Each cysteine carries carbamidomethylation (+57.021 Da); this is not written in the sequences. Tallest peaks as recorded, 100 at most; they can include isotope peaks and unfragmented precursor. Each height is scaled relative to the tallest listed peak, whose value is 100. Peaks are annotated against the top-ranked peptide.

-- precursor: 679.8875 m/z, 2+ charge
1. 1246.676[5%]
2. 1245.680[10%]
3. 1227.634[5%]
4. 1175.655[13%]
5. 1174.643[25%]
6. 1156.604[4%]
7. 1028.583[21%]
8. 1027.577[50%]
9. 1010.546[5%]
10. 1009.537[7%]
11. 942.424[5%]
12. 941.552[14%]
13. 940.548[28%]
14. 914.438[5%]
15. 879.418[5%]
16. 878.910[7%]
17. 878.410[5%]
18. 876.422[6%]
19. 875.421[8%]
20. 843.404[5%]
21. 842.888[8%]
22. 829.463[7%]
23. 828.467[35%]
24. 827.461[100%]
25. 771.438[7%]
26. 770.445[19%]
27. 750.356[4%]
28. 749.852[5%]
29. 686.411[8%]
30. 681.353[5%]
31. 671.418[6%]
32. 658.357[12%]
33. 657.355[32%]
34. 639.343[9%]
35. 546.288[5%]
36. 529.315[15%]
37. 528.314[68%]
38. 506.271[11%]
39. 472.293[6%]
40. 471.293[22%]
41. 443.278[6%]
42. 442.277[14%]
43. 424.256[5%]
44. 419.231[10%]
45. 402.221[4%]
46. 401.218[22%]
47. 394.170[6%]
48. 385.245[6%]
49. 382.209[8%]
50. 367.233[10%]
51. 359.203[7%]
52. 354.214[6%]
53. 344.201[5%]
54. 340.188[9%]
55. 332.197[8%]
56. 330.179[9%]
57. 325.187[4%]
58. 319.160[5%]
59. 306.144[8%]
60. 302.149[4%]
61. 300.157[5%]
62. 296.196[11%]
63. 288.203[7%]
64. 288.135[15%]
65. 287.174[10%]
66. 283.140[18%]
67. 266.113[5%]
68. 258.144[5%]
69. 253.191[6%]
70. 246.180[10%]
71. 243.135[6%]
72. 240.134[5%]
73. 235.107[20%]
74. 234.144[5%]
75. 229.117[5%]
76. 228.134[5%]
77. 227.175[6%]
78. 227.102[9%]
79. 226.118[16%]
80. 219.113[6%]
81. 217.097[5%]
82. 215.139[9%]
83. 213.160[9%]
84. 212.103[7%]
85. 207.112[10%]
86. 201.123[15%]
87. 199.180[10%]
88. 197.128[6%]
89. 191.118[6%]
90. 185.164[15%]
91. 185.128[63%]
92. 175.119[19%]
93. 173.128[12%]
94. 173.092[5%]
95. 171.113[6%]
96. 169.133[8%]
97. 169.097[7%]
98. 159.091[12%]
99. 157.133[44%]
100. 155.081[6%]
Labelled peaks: internal-GP 155.08 | a2 157.13 | internal-LG 171.11 | internal-SL-CO 173.13 | b2 185.13 | internal-AF-CO 191.12 | internal-SL 201.12 | internal-FS-CO 207.11 | internal-LE-CO 215.14 | internal-FS-H2O 217.10 | internal-AF 219.11 | internal-PQ 226.12 | internal-QV 228.13 | internal-FS 235.11 | internal-SLG-H2O 240.13 | internal-LE 243.14 | y2 246.18 | internal-SLG 258.14 | internal-GPQ 283.14 | internal-AFS-H2O 288.14 | internal-GLE 300.16 | internal-AFS 306.14 | internal-PQV 325.19 | b3 332.20 | internal-GPQV 382.21 | b4-H2O 401.22 | b4-H2O 13C 402.22 | b4 419.23 | y4 471.29 | y4 13C 472.29 | y5 528.31 | y5 13C 529.32 | y6-H2O 639.34 | y6 657.36 | y6 13C 658.36 | y7 770.45 | y8 827.46 | y8 13C 828.47 | y8 13C2 829.46 | y9 940.55 | y9 13C 941.55 | y10 1027.58 | y10 13C 1028.58 | y11 1174.64 | y11 13C 1175.66 | y12 1245.68 | y12 13C 1246.68
Sequence: IAFSLGLEGPQVK
Est. probability: 99%
Mods: none
Molecular formula: C63H103N15O18
Calculated mass: 1357.7606 Da
Matched intensity: 69%
Cleavages seen: 10 of 12
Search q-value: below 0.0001
Source protein: Succinate--CoA ligase [ADP-forming] subunit beta (sucC, Q5LXC4)
Protein positions: 173-185
Species: Ruegeria pomeroyi
Neutral mass: 1357.760 Da

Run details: Species listed for the study: Alteromonas macleodii and Ruegeria pomeroyi DSS-3. Sample details: strain: DSS-3; material: cells; medium: acetate. Proteolysis was carried out with trypsin. Measurements were performed with Orbitrap Fusion as the instrument.